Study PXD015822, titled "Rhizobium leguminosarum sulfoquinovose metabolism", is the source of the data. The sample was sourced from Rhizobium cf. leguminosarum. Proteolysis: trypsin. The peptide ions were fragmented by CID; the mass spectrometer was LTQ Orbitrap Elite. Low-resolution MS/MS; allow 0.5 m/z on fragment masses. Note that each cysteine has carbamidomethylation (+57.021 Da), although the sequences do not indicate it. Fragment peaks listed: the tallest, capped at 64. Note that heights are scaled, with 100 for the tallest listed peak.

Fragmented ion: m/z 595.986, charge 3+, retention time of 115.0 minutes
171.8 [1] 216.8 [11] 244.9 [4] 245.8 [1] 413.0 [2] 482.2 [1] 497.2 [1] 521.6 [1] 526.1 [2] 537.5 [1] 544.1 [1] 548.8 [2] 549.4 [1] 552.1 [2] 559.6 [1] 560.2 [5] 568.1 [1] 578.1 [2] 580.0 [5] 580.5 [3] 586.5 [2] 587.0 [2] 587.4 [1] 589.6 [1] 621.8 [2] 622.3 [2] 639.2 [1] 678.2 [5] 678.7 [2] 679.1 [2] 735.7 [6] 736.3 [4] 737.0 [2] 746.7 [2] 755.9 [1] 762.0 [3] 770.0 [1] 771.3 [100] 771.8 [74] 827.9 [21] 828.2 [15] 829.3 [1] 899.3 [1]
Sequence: MIADLEDVFILLHEK [very high, 99%]
Modified residues: none
Calculated mass: 1784.9383 Da
Intensity explained: 48%
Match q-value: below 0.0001
Precursor neutral mass: 1784.936 Da
Interpreted peaks: 216.8 -> a2, 244.9 -> b2, 735.7 -> y12++, 746.7 -> b13-H2O++, 771.3 -> y13++, 827.9 -> y14++